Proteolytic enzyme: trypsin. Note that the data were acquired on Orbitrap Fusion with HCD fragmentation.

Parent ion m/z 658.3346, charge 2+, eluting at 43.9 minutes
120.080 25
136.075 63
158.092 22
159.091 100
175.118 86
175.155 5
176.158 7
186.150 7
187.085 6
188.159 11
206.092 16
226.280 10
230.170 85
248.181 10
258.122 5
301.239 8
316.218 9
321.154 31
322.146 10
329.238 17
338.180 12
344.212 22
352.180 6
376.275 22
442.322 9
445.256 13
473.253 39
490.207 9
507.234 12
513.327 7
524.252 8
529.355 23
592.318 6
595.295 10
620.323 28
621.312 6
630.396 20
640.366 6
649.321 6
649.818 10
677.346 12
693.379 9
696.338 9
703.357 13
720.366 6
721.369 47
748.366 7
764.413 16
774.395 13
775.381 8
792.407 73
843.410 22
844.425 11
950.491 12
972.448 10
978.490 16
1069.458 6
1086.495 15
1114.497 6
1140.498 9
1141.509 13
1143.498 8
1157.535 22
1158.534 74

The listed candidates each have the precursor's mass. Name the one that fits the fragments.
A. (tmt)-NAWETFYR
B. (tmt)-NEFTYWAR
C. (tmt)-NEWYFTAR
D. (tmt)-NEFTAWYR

The answer is (tmt)-NEFTAWYR, option D.

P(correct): 99%
Fragment matches:
175.118 → y1
338.180 → y2
524.252 → y3
595.295 → y4
696.338 → y5
843.410 → y6
972.448 → y7
344.212 → b1
473.253 → b2
620.323 → b3
721.369 → b4
792.407 → b5
978.490 → b6
158.092 → y1-NH3
321.154 → y2-NH3
507.234 → y3-NH3
703.357 → b4-H2O
774.395 → b5-H2O
775.381 → b5-NH3
316.218 → a1
445.256 → a2
592.318 → a3
764.413 → a5
950.491 → a6
649.321 → precursor-H2O++
649.818 → precursor-NH3++
258.122 → AW internal
120.080 → F immonium
136.075 → Y immonium
159.091 → W immonium
230.170 → cleaved tag